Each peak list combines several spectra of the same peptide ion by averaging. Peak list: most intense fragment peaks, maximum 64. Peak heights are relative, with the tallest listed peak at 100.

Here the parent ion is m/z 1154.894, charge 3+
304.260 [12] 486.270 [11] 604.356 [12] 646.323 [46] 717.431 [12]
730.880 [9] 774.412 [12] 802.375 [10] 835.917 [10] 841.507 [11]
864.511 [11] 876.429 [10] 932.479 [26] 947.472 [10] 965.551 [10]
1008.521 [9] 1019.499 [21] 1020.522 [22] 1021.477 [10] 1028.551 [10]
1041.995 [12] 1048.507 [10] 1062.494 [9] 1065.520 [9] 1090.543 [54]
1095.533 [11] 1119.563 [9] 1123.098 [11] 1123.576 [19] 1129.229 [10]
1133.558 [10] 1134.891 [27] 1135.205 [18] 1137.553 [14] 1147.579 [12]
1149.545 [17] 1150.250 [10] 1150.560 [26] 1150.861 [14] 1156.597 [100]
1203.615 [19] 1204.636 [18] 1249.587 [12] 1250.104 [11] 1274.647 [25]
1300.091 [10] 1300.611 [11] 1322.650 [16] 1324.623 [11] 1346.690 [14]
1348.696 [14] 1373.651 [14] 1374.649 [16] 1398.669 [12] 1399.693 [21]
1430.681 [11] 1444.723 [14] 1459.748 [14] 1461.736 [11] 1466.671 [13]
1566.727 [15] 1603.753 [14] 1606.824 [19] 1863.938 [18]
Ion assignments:
- y5, 646.323
- y6, 774.412
- y8, 1019.499
- y9, 1090.543
- y10, 1203.615
- y11, 1274.647
- y13, 1459.748
- y14, 1606.824
- y16++, 947.472
- y18++, 1048.507
- y22++, 1249.587
- y23++, 1300.091
- y24++, 1373.651
- b5, 604.356
- b6, 717.431
- b7, 864.511
- b8, 965.551
- b10, 1137.553
- b15++, 835.917
- b4-NH3, 486.270
- b10-H2O, 1119.563
- y10 iso1, 1204.636
- y22++ iso1, 1250.104
- y23++ iso1, 1300.611
Call: KNFITLFTGN[+0.9840]ETSDTWFNAAIAMNKPWSEK
ID confidence: 99%
Other possibilities: none found
PTMs: deamidation on N10 | Monoisotopic mass: 3461.6602 Da | Protein: RNA polymerase sigma factor RpoD (rpoD, P00579)

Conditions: The sample was taken from Escherichia coli. Fragmentation technique: HCD.